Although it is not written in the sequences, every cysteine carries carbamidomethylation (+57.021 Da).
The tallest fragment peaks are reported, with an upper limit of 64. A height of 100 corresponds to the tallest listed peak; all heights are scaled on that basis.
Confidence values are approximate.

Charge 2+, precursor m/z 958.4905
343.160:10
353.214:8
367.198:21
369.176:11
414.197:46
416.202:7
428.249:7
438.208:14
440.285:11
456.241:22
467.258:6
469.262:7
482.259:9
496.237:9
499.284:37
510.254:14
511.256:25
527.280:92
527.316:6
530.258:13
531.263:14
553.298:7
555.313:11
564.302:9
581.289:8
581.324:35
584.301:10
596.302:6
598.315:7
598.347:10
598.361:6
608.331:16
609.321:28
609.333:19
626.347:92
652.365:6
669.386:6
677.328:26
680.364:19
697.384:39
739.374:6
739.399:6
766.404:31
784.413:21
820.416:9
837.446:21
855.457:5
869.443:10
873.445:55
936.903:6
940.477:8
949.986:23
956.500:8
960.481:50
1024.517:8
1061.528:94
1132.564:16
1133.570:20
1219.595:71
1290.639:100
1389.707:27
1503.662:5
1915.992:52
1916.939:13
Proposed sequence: ADLNLVASATSPVFYGYK - 99%
PTMs: none
Chemical formula: C89H134N20O27
Share of listed intensity explained: 74%
Cleavages seen: 11 of 17
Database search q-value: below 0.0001
Observed mass: 1914.966 Da
Fragment ions: 367.198 [y3] | 530.258 [y4] | 677.328 [y5] | 873.445 [y7] | 960.481 [y8] | 1061.528 [y9] | 531.263 [y9^2] | 1132.564 [y10] | 1219.595 [y11] | 1290.639 [y12] | 1389.707 [y13] | 414.197 [b4] | 527.280 [b5] | 626.347 [b6] | 697.384 [b7] | 784.413 [b8] | 855.457 [b9] | 956.500 [b10] | 510.254 [b5-NH3] | 608.331 [b6-H2O] | 609.321 [b6-NH3] | 680.364 [b7-NH3] | 766.404 [b8-H2O] | 837.446 [b9-H2O] | 499.284 [a5] | 669.386 [a7] | 949.986 [p-NH3^2] | 343.160 [int DLN] | 440.285 [int LNLV] | 456.241 [int DLNL] | 1133.570 [y10 iso1]

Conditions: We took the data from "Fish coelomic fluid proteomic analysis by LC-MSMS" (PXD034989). The protease used was trypsin. The instrument was timsTOF Pro.